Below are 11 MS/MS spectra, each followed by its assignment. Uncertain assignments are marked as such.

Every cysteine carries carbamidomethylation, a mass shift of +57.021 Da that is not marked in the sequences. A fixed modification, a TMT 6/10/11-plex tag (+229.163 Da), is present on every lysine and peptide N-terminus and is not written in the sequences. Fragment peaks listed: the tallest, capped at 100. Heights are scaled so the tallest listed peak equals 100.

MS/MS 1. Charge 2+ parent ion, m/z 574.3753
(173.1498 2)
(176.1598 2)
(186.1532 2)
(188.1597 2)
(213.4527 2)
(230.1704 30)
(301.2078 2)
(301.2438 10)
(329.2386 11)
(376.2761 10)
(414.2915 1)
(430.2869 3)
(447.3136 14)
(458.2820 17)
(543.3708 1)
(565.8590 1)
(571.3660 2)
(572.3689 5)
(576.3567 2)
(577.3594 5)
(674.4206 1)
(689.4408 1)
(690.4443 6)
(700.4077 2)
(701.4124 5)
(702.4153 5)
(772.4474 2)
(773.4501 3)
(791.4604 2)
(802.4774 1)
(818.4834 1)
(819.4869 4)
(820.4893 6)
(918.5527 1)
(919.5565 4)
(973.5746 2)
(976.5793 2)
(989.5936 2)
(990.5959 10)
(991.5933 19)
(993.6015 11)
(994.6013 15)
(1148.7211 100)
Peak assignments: -
Best hit: unknown

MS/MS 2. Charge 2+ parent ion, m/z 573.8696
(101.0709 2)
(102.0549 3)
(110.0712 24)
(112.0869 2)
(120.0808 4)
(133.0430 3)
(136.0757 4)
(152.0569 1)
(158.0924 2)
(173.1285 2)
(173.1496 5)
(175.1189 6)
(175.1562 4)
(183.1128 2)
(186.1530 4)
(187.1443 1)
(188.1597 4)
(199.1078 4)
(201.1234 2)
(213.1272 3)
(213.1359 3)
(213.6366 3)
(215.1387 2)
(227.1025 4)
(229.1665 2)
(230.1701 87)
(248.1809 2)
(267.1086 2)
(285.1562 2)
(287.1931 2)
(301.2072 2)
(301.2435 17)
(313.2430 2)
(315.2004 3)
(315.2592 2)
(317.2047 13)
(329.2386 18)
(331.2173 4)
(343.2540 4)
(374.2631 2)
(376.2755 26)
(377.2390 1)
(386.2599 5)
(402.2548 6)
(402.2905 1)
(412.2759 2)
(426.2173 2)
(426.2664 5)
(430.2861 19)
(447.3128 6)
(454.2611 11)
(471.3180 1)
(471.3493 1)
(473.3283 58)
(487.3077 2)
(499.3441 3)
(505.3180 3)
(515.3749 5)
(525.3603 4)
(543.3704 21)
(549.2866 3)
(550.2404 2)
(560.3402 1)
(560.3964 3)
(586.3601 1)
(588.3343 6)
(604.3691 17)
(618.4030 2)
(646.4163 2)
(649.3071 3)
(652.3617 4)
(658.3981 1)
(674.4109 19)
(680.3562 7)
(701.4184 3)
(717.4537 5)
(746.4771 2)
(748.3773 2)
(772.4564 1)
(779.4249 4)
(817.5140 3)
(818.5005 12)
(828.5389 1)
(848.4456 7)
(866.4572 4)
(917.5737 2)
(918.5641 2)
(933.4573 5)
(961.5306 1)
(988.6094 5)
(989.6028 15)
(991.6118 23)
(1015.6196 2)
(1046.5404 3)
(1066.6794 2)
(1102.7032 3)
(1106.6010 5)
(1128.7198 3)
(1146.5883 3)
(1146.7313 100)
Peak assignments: -
Best hit: unassigned

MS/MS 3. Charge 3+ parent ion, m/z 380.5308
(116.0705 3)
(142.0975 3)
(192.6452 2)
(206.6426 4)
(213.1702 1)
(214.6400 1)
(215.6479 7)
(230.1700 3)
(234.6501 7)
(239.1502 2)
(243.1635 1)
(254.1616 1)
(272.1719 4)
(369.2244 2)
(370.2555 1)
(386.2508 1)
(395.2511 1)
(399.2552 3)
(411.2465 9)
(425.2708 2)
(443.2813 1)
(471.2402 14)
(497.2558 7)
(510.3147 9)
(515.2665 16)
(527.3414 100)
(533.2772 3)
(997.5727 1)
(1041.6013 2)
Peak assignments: 116.07: y1 +P, 272.17: y2 +R, 214.64: y3++ +R, 527.34: y4 +V, 254.16: y2-H2O, 411.25: y3-NH3, 510.31: y4-NH3, 515.27: b3-H3PO4, 230.17: tag ion
Best hit: TS[Phospho]DVRRP
Confidence: more likely than not, 65%
Also possible: T[Phospho]SDVRRP, less likely, 15%
Positional isomers that this scan does not fully resolve.

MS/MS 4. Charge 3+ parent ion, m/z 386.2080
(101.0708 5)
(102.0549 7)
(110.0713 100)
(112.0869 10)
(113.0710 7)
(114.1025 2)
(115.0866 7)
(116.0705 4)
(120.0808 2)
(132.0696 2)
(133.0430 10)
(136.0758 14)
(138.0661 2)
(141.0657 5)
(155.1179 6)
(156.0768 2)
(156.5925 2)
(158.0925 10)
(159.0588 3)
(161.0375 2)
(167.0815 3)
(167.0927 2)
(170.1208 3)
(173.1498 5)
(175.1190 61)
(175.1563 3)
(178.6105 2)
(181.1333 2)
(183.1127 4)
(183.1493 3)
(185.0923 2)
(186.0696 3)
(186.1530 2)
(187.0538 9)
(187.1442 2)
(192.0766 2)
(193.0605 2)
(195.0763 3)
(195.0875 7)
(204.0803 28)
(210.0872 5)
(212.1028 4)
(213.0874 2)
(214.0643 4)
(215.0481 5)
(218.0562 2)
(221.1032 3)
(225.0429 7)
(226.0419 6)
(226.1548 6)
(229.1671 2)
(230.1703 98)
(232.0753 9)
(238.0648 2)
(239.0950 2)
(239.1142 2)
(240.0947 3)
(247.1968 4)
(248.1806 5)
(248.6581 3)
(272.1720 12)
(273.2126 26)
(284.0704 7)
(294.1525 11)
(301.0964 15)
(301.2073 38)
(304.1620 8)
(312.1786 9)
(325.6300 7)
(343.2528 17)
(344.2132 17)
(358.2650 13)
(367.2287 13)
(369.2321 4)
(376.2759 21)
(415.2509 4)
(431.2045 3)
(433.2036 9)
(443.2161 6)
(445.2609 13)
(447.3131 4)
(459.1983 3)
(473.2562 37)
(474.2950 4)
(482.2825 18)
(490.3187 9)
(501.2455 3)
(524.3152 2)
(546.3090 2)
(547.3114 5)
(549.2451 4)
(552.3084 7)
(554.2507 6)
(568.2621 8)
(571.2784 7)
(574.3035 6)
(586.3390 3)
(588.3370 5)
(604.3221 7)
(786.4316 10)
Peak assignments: 175.12: y1 +R, 312.18: y2 +H, 156.59: y2++, 443.22: y3 +M, 571.28: y4 +Q, 344.21: b1 +N, 473.26: b2 +E, 586.34: b3 +I, 158.09: y1-NH3, 554.25: y4-NH3, 445.26: a2, 101.07: Q immonium, 102.05: E immonium, 110.07: H immonium, 112.09: R-NH3 immonium, 230.17: tag ion
Best hit: NEIQMHR
Confidence: more likely than not, 65%
Also possible: none found

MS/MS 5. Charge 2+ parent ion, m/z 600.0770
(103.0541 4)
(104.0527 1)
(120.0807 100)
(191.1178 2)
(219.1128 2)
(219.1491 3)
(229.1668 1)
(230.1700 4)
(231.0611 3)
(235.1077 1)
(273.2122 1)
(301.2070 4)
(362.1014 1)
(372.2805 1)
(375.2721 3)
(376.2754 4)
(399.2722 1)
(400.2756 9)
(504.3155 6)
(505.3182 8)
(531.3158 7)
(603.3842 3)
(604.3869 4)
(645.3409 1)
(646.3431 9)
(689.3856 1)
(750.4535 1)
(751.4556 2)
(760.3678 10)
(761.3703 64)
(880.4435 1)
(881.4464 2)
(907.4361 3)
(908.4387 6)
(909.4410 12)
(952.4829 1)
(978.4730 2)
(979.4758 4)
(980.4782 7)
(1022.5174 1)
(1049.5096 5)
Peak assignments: -
Best hit: unassigned

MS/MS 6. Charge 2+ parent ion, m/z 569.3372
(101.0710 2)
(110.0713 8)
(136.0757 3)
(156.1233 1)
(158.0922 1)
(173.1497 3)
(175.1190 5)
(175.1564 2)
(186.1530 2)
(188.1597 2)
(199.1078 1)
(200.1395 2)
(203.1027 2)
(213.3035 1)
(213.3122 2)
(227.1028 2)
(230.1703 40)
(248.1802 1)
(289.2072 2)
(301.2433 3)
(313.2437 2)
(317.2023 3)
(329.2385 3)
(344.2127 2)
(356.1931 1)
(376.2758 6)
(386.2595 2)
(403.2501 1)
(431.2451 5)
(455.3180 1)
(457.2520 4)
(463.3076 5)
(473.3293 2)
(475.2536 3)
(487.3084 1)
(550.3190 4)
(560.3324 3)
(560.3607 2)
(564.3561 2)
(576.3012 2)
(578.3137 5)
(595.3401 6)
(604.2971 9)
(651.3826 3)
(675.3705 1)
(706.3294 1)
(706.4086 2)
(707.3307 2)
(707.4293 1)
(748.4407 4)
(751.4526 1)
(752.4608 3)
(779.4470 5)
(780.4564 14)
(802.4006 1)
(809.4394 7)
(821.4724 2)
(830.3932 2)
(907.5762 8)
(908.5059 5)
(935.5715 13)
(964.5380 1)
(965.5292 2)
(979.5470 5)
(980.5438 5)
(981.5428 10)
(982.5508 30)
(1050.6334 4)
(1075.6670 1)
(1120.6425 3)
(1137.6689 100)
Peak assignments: 376.28: y1 +K, 463.31: y2 +S, 809.44: y6, 329.24: b1 +V, 386.26: b2 +G, 487.31: b3 +T, 675.37: b5 +GM, 301.24: a1, 560.33: precursor-H2O++, 1137.67: precursor, 230.17: tag ion
Best hit: VGTGMSK
Confidence: more likely than not, 70%
Also possible: none found

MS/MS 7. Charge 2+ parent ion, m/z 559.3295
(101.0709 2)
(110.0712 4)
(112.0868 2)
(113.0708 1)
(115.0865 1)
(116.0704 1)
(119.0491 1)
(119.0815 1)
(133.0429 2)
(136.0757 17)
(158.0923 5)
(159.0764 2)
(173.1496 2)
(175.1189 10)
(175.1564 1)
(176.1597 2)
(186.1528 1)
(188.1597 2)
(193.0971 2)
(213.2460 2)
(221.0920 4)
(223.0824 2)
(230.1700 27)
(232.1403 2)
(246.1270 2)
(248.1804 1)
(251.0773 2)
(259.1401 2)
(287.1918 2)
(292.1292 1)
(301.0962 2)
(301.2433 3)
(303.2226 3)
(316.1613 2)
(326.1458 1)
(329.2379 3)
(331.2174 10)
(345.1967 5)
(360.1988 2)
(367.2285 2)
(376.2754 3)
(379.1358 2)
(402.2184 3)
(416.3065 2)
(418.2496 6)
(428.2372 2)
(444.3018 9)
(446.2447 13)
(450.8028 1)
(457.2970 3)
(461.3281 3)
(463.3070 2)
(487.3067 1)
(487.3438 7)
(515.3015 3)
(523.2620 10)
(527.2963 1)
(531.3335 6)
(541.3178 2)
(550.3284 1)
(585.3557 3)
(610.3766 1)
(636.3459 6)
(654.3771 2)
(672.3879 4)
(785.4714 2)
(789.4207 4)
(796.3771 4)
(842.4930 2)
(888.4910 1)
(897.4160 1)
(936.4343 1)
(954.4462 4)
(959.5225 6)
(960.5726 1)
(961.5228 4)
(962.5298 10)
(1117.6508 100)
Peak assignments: 175.12: y1 +R, 789.42: y7, 329.24: b1 +V, 457.30: b2 +Q, 585.36: b3 +Q, 672.39: b4 +S, 785.47: b5 +L, 842.49: b6 +G, 158.09: y1-NH3, 259.14: y2-NH3, 316.16: y3-NH3, 654.38: b4-H2O, 301.24: a1, 550.33: precursor-H2O++, 1117.65: precursor, 101.07: Q immonium, 112.09: R-NH3 immonium, 230.17: tag ion
Best hit: VQQSLGTR
Confidence: highly likely, 90%
Also possible: none found
Calculated mass: 1116.6454 Da | Bond coverage: 7 of 7 | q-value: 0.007 | Taxon: Homo sapiens

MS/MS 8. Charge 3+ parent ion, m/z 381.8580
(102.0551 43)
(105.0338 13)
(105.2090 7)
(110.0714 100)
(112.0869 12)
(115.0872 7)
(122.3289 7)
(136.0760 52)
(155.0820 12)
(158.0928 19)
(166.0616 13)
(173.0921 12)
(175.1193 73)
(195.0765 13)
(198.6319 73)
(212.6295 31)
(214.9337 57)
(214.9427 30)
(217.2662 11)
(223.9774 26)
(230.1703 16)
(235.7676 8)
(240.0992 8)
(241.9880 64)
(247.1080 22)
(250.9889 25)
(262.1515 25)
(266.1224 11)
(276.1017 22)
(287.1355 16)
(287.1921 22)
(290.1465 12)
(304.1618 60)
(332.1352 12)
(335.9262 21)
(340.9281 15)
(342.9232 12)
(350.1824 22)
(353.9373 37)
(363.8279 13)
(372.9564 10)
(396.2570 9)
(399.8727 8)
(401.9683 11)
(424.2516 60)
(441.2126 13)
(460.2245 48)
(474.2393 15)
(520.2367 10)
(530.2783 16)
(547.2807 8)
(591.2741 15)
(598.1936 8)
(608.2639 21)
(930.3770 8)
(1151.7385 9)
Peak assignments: 175.12: y1 +R, 262.15: y2 +S, 520.24: y4 +EE, 591.27: y5 +A, 287.19: b1 +G, 424.25: b2 +H, 212.63: b2++, 158.09: y1-NH3, 287.14: y5-H2O++, 396.26: a2, 102.06: E immonium, 110.07: H immonium, 112.09: R-NH3 immonium, 230.17: tag ion
Best hit: GHEAEESR
Confidence: more likely than not, 80%
Also possible: none found

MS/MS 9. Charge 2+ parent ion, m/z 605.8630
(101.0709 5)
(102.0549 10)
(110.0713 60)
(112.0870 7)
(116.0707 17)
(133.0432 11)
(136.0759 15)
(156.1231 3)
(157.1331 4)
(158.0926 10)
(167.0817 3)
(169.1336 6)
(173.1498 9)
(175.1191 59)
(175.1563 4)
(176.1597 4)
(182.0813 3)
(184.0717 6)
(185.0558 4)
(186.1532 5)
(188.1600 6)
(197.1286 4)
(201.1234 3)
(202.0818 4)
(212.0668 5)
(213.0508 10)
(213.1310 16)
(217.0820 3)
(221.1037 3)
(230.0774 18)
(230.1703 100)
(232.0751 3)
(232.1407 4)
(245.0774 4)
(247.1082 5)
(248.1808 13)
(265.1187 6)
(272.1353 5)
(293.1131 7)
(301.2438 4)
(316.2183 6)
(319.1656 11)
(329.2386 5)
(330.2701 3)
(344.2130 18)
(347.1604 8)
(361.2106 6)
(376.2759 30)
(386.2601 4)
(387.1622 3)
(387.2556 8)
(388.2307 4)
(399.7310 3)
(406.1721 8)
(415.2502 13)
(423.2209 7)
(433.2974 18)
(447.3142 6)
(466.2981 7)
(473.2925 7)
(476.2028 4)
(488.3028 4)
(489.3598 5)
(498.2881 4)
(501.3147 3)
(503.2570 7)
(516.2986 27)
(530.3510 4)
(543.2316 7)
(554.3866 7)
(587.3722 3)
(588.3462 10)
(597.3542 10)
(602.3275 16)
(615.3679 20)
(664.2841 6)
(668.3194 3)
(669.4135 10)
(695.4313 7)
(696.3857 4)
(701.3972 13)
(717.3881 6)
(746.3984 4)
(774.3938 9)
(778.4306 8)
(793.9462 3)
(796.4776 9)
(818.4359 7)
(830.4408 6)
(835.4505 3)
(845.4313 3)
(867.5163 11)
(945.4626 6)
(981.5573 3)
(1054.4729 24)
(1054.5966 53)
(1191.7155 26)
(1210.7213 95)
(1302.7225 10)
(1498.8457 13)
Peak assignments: 376.28: y1 +K, 433.30: y2 +G, 695.43: y4 +VY, 796.48: y5 +T, 867.52: y6 +A, 344.21: b1 +N, 415.25: b2 +A, 516.30: b3 +T, 615.37: b4 +V, 778.43: b5 +Y, 835.45: b6 +G, 498.29: b3-H2O, 316.22: a1, 387.26: a2, 488.30: a3, 587.37: a4, 597.35: precursor-NH3++, 1210.72: precursor, 136.08: Y immonium, 230.17: tag ion
Best hit: NATVYGK
Confidence: more likely than not, 75%
Also possible: none found

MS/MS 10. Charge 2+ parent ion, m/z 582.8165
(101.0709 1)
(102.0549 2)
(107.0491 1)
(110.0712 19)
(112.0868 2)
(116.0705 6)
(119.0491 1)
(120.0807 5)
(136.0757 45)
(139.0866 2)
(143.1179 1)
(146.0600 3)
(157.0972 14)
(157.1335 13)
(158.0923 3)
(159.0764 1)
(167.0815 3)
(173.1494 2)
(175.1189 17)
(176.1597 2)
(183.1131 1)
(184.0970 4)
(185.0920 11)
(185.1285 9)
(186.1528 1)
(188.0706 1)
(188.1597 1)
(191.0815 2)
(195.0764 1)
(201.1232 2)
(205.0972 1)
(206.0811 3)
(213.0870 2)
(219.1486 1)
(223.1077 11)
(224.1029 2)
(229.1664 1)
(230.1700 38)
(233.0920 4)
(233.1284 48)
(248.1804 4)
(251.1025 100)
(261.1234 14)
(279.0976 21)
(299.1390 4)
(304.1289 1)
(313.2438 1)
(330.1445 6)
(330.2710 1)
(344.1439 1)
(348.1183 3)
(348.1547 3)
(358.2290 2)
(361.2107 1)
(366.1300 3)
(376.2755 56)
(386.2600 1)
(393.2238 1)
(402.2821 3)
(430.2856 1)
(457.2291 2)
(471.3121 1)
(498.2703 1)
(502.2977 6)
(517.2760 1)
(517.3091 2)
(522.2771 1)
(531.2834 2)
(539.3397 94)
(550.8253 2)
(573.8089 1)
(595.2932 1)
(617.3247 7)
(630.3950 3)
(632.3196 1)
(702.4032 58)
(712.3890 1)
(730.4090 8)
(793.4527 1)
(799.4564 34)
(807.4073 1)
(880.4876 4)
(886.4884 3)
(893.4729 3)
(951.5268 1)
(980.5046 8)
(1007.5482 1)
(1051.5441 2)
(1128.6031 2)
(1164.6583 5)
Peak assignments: -
Best hit: unknown

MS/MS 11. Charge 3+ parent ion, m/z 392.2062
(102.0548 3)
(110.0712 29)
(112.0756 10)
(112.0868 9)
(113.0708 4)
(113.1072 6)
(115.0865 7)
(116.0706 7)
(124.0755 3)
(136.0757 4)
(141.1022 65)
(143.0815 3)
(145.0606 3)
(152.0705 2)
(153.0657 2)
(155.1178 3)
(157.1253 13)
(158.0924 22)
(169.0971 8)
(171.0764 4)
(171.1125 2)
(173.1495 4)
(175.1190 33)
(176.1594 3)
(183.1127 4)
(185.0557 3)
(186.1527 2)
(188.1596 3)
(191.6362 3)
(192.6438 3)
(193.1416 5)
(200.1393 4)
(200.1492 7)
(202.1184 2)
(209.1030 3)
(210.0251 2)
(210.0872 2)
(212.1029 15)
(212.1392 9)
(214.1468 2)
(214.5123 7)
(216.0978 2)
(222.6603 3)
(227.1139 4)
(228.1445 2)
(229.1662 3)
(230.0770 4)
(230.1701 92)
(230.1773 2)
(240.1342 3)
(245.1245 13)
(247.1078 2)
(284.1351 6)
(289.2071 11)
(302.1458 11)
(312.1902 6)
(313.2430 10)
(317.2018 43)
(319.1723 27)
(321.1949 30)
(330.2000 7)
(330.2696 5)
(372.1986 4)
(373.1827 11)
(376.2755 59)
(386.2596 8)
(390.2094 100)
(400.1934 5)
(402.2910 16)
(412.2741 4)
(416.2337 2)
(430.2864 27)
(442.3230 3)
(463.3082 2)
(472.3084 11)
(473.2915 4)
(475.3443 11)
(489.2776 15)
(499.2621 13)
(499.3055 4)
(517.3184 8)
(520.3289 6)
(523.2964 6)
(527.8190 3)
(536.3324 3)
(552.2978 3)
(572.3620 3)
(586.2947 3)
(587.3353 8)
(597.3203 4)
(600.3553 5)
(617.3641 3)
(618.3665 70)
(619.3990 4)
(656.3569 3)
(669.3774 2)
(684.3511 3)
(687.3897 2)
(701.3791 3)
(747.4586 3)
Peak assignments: -
Best hit: unidentified

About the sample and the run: organism=Homo sapiens. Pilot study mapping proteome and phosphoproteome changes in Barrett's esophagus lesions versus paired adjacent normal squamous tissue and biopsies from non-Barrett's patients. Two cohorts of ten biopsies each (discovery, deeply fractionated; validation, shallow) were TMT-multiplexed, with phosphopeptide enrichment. Digestion enzyme: trypsin. Acquired on Q Exactive HF-X. The software merged each recognised isotope cluster into one peak at charge 1.